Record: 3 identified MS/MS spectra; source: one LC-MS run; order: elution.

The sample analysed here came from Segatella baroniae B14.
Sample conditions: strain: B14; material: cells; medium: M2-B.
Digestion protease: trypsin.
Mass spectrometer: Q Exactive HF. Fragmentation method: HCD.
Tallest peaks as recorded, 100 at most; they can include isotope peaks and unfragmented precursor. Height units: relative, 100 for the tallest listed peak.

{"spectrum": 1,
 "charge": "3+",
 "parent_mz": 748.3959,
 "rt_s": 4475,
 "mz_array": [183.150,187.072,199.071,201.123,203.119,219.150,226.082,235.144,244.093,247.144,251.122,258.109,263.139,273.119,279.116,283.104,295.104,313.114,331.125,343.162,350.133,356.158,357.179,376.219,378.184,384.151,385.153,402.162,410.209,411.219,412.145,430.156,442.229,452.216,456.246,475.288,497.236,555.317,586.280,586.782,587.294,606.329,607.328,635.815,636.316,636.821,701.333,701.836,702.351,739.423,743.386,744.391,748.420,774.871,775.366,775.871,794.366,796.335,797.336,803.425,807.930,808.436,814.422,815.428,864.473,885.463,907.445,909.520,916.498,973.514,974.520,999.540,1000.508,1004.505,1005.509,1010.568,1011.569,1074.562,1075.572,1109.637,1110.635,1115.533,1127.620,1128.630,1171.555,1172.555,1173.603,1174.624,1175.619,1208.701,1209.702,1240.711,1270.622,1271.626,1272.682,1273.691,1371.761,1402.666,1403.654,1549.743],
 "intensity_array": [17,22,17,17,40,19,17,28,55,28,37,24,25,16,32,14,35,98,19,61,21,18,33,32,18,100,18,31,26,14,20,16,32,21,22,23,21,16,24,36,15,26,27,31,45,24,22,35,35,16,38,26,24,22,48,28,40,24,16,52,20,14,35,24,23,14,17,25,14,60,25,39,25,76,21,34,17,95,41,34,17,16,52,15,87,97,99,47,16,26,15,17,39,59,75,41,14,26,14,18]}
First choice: ESNALINEVVVTGLTGHTLM[Oxidation]K at M+1, 98%
Fragment assignments: b4-H2O = 384.151 | b3-H2O = 313.114 | y10 = 1074.562 | y12 = 1272.682 | int NEV = 343.162 | y9 = 973.514 | y10 isotope = 1075.572 | y12 isotope = 1273.691 | y6 = 702.351 | y10-CH4SO = 1010.568 | y11-CH4SO = 1109.637 | int INE = 357.179 | int NEVV = 442.229 | b4 = 402.162 | y12-CH4SO = 1208.701 | y9 isotope = 974.520 | y9-CH4SO = 909.520 | y16(2+) = 864.473 | int INEV = 456.246 | b5-H2O = 497.236 | y15(2+) = 807.930 | b3 = 331.125 | b4-H2O isotope = 385.153 | b2-H2O = 199.071 | y11-CH4SO isotope = 1110.635 | y10-CH4SO isotope = 1011.569 | int SNA = 273.119 | y12-CH4SO isotope = 1209.702 | y15(2+) isotope = 808.436 | y8 = 916.498 | y13 = 1371.761

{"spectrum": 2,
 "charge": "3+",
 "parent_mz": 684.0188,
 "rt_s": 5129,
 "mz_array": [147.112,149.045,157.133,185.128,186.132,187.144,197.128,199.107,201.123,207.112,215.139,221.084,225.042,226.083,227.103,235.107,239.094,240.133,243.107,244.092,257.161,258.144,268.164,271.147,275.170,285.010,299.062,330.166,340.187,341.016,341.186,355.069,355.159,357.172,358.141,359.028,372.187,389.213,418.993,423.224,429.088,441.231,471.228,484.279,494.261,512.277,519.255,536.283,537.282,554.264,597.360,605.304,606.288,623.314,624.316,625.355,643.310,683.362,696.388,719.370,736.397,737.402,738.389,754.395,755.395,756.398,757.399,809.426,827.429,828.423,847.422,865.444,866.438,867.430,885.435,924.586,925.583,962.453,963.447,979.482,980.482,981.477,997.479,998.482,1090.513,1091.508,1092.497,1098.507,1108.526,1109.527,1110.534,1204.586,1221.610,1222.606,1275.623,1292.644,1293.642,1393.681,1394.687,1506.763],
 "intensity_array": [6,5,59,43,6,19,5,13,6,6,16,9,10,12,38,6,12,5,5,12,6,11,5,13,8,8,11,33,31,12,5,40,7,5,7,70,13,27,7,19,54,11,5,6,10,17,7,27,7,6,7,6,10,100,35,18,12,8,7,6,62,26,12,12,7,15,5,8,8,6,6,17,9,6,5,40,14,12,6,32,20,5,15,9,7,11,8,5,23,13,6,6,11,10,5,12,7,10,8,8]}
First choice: AIMPELTALENELSFNQK at M+2, 99%
Fragment assignments: y5 = 623.314 | y6 = 736.397 | a2 = 157.133 | b2 = 185.128 | int PE = 227.103 | y5 isotope = 624.316 | int ELS = 330.166 | y8 = 979.482 | int PEL = 340.187 | y4 = 536.283 | y3 = 389.213 | y6 isotope = 737.402 | y9 = 1108.526 | y8 isotope = 980.482 | int LT-CO = 187.144 | int PELTAL = 625.355 | y7 = 865.444 | int LT = 215.139 | b7 = 756.398 | y3-NH3 = 372.187 | int PE-CO = 199.107 | y9 isotope = 1109.527 | int EN-H2O = 226.083 | int EN = 244.092 | y8-NH3 = 962.453 | y11 = 1292.644 | b7-H2O = 738.389 | y2-NH3 = 258.144 | y10 = 1221.610 | int PELT = 441.231 | y9-NH3 = 1091.508 | y10 isotope = 1222.606 | y5-NH3 = 606.288 | y12 = 1393.681 | y2 = 275.170 | y13 = 1506.763 | b8 = 827.429 | y12 isotope = 1394.687 | b8-H2O = 809.426 | y4-NH3 = 519.255 | y4 isotope = 537.282 | y11 isotope = 1293.642 | int MPE = 358.141 | y9-H2O = 1090.513 | int LS = 201.123 | y2-H2O = 257.161 | int SF-CO = 207.112 | y9 2nd isotope = 1110.534 | y5-H2O = 605.304 | y7-H2O = 847.422 | y10-NH3 = 1204.586 | b2 isotope = 186.132 | int SF = 235.107 | y6-NH3 = 719.370 | y1 = 147.112 | b7 isotope = 757.399 | int NQ = 243.107 | int IMPE = 471.228 | y11-NH3 = 1275.623 | int LT-H2O = 197.128

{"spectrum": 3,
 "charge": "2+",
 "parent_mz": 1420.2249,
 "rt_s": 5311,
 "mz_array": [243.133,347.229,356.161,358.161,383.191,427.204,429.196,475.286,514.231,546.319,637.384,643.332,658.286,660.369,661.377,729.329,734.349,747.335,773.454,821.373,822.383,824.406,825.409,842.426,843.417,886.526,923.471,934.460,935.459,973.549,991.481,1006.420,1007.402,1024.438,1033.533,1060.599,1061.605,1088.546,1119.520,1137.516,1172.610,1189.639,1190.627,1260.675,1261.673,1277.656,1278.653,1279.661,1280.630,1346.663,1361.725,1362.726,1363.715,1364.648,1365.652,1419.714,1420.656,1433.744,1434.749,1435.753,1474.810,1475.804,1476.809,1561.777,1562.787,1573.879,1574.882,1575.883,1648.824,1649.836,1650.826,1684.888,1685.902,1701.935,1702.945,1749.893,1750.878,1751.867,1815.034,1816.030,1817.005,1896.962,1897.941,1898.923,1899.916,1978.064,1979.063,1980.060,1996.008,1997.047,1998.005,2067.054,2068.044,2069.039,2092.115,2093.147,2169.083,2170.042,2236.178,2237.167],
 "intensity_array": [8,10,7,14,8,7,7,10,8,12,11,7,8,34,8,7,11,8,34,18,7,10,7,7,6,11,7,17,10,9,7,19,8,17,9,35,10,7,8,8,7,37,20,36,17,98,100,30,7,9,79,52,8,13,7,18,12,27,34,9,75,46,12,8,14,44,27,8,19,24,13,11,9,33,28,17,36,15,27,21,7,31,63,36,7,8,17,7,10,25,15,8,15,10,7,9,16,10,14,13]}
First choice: ELMASAGSNYLQVITAESSLLNAQLSK at M+1, 99%
Fragment assignments: y13 = 1361.725 | y14 = 1474.810 | y13 isotope = 1362.726 | y14 isotope = 1475.804 | y15 = 1573.879 | y11 = 1189.639 | y12 = 1260.675 | y10 = 1060.599 | y6 = 660.369 | y7 = 773.454 | y16 = 1701.935 | y16 isotope = 1702.945 | y15 isotope = 1574.882 | y17 = 1815.034 | b16 = 1649.836 | y17 isotope = 1816.030 | b10-H2O = 1006.420 | y12 isotope = 1261.673 | y18 isotope = 1979.063 | b10 = 1024.438 | y21 = 2236.178 | b15-NH3 isotope = 1562.787 | b13 = 1364.648 | b16 isotope = 1650.826 | y21 isotope = 2237.167 | y5 = 546.319 | y14 2nd isotope = 1476.809 | y16-NH3 = 1684.888 | y8 = 886.526 | y10 isotope = 1061.605 | y4 = 475.286 | y3 = 347.229 | y16-NH3 isotope = 1685.902 | y9 = 973.549 | b10-NH3 = 1007.402 | b2 = 243.133 | b15-NH3 = 1561.777 | y15 2nd isotope = 1575.883 | b11 = 1137.516 | b8 = 747.335 | b5-H2O = 514.231 | y6 isotope = 661.377 | y18 = 1978.064 | b11-H2O = 1119.520 | y19 = 2092.115 | b4-H2O = 427.204 | b3-H2O = 356.161 | b8-H2O = 729.329 | b13 isotope = 1365.652 | y18 2nd isotope = 1980.060 | y6-NH3 = 643.332 | y11-NH3 = 1172.610